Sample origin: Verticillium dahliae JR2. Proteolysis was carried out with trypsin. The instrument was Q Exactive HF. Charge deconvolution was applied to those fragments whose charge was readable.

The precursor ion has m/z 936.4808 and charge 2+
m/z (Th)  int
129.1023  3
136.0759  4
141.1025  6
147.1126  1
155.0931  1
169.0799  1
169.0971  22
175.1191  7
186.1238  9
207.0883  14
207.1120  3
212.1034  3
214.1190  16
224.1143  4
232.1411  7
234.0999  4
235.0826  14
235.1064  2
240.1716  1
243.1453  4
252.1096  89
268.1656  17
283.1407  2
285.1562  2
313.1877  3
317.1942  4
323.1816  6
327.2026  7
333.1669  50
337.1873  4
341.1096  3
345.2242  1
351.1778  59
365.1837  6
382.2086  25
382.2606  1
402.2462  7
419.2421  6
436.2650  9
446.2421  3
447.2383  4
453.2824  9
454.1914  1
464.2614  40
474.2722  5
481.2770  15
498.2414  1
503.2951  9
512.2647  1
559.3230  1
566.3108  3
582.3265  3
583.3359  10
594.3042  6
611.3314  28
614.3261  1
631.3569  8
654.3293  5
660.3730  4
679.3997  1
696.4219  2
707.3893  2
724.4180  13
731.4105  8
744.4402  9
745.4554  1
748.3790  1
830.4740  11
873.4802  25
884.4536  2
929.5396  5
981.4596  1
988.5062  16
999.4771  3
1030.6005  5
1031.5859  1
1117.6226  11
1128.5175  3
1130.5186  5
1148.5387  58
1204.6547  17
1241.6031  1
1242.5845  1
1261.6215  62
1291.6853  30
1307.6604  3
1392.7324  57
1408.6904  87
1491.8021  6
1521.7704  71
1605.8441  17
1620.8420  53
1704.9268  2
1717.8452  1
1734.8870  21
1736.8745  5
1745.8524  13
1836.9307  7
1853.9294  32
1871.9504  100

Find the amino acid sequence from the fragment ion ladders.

The 2+ precursor at m/z 936.4808 corresponds to a neutral mass of 1870.947 Da.

y series, read from the C-terminus, starting from water plus a proton (19.018):
y1 175.1191: +156.1013 = R
y2 232.1411: +57.0220 = G
y3 345.2242: +113.0831 = L/I
y4 402.2462: +57.0220 = G
y5 503.2951: +101.0489 = T
y6 631.3569: +128.0618 = Q
y7 744.4402: +113.0833 = L/I
y8 873.4802: +129.0400 = E
y9 988.5062: +115.0260 = D
y10 1148.5387: +160.0325 = C(+57.02)
y11 1261.6215: +113.0828 = L/I
y12 1408.6904: +147.0689 = F
y13 1521.7704: +113.0800 = L/I
y14 1620.8420: +99.0716 = V
y15 1734.8870: +114.0450 = N
From the end of the y ladder to the whole peptide (MH+): 137.07 = H

The b ions, taken from the N-terminus, build up from a proton (1.007):
b2 252.1096: +251.1023 = a gap consistent with H + N
b3 351.1778: +99.0682 = V
b4 464.2614: +113.0836 = L/I
b5 611.3314: +147.0700 = F
b6 724.4180: +113.0866 = L/I
b7 884.4536: +160.0356 = C(+57.02)
b8 999.4771: +115.0235 = D
b9 1128.5175: +129.0404 = E
b10 1241.6031: +113.0856 = L/I

The matched peptide is HNVLFIC[+57.0215]DEIQTGIGR, calculated mass 1870.936 Da. These steps cannot tell L from I.

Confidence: 90%
Matched peaks:
175.1191  y_1
186.1238  int NV-CO
214.1190  int NV
224.1143  a_2
232.1411  y_2
234.0999  b_2-H2O
235.0826  b_2-NH3
252.1096  b_2
323.1816  a_3
327.2026  int NVL
333.1669  b_3-H2O
345.2242  y_3
351.1778  b_3
402.2462  y_4
436.2650  a_4
447.2383  b_4-NH3
464.2614  b_4
474.2722  int NVLF
503.2951  y_5
583.3359  a_5
594.3042  b_5-NH3
611.3314  b_5
614.3261  y_6-NH3
631.3569  y_6
696.4219  a_6
707.3893  b_6-NH3
724.4180  b_6
744.4402  y_7
873.4802  y_8
884.4536  b_7
981.4596  b_8-H2O
988.5062  y_9
999.4771  b_8
1128.5175  b_9
1130.5186  y_10-H2O
1148.5387  y_10
1241.6031  b_10
1261.6215  y_11
1408.6904  y_12
1521.7704  y_13
1620.8420  y_14
1734.8870  y_15
1871.9504  precursor